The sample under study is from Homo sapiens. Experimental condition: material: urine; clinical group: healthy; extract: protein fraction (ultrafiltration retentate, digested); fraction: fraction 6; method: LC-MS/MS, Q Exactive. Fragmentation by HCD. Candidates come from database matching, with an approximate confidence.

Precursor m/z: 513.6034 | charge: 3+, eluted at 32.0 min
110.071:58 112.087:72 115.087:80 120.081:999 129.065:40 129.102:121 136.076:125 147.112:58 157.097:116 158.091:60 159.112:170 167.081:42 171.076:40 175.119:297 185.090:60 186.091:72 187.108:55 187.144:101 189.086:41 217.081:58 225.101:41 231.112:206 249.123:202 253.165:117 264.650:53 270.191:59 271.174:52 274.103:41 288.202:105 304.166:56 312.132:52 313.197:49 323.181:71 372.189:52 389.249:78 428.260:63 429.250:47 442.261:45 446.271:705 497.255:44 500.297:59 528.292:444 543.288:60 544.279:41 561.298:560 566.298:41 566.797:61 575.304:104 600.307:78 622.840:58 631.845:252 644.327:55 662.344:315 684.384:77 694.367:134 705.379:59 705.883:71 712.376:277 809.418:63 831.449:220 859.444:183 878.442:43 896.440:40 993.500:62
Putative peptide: EFLRPSFTDGTIR [very high, 99%]
Chemical formula: C69H107N19O21
Monoisotopic mass: 1537.7889 Da
Protein: Nectin-1 (NECTIN1, Q15223)
Location: 98-110
Measured neutral mass: 1537.788 Da
Order not shown by the fragments: none
Ion assignments:
- 175.119: y1
- 288.202: y2
- 389.249: y3
- 446.271: y4
- 561.298: y5
- 662.344: y6
- 809.418: y7
- 896.440: y8
- 993.500: y9
- 497.255: y9++
- 575.304: y10++
- 631.845: y11++
- 705.379: y12++
- 158.091: y1-NH3
- 270.191: y2-H2O
- 271.174: y2-NH3
- 428.260: y4-H2O
- 429.250: y4-NH3
- 543.288: y5-H2O
- 544.279: y5-NH3
- 644.327: y6-H2O
- 878.442: y8-H2O
- 566.298: y10-H2O++
- 566.797: y10-NH3++
- 622.840: y11-H2O++
- 372.189: b3-H2O
- 528.292: b4-H2O
- 264.650: b4-H2O++
- 712.376: b6-H2O
- 859.444: b7-H2O
- 249.123: a2
- 157.097: PS-CO internal
- 167.081: PS-H2O internal
- 185.090: PS internal
- 189.086: TD-CO internal
- 217.081: TD internal
- 274.103: TDG internal
- 112.087: immonium R-NH3
- 120.081: immonium F
- 705.883: y12++ iso1